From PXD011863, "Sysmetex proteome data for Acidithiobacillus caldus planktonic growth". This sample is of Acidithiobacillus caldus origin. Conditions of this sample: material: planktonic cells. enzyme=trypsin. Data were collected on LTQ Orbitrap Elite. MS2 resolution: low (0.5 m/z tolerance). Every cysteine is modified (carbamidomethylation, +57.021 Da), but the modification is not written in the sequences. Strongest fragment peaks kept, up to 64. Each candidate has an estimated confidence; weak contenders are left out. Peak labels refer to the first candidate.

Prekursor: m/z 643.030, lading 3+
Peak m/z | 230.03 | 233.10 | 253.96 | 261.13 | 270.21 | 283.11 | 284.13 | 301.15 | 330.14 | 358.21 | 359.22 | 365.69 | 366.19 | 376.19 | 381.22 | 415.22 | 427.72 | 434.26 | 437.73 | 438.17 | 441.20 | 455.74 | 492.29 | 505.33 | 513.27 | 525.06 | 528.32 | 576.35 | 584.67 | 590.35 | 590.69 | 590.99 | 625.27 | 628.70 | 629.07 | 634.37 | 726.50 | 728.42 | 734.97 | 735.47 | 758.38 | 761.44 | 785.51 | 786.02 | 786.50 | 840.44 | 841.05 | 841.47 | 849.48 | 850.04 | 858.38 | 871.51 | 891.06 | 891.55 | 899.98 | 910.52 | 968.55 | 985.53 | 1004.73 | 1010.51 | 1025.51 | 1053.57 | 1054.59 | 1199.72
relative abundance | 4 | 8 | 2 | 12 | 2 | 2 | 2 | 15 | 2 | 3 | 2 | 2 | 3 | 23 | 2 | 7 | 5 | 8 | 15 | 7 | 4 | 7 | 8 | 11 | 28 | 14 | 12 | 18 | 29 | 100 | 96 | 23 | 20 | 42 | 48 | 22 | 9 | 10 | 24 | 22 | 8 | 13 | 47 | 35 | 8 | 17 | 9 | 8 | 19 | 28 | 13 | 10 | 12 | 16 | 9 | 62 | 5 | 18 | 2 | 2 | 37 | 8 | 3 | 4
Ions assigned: 492.29: y4 | 761.44: y6 | 381.22: y6++ | 437.73: y7++ | 1199.72: y10 | 734.97: y12++ | 785.51: y13++ | 849.48: y14++ | 590.35: y15+++ | 230.03: b2 | 358.21: b3 | 728.42: b6 | 1053.57: b9 | 840.44: b14++ | 891.06: b15++ | 441.20: b4-H2O | 330.14: a3 | 1054.59: b9 isotope
Plausible peptides: {"[Carbamyl]-DAQTLRPVEIIRPFTK": "80%"}